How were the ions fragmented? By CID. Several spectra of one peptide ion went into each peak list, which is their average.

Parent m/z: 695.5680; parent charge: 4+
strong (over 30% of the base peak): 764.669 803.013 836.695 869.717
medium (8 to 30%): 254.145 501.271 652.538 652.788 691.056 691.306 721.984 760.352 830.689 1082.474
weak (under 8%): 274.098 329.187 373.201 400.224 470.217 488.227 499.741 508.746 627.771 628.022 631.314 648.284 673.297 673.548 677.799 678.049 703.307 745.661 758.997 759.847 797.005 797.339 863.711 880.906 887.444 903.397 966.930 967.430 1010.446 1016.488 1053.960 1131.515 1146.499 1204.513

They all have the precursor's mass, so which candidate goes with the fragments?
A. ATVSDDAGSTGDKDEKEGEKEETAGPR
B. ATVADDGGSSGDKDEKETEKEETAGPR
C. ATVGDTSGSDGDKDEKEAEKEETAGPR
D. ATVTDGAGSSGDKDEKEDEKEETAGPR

ATVTDGAGSSGDKDEKEDEKEETAGPR, listed as D.

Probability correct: 99%
Ions assigned: 254.145 [b(3)-18], 274.098 [internal TDG], 329.187 [y(3)], 373.201 [b(4)], 400.224 [y(4)], 470.217 [b(5)-18], 488.227 [b(5)], 499.741 [y(9)-18^2], 501.271 [y(5)], 508.746 [y(9)^2], 627.771 [y(24)^4], 628.022 [y(24)^4+i], 652.538 [y(25)^4], 652.788 [y(25)^4+i], 673.297 [b(8)], 677.799 [y(26)^4], 678.049 [y(26)^4+i], 691.056 [precursor-18^4], 691.306 [precursor-17^4], 721.984 [y(20)^3], 745.661 [y(21)^3], 764.669 [y(22)^3], 803.013 [y(23)^3], 836.695 [b(25)^3], 869.717 [y(25)^3], 880.906 [y(15)^2], 887.444 [y(8)], 903.397 [y(26)^3], 966.930 [y(17)^2], 967.430 [y(17)^2+i], 1010.446 [y(18)^2], 1016.488 [y(9)], 1053.960 [y(19)^2], 1082.474 [y(20)^2], 1131.515 [y(10)], 1146.499 [y(22)^2]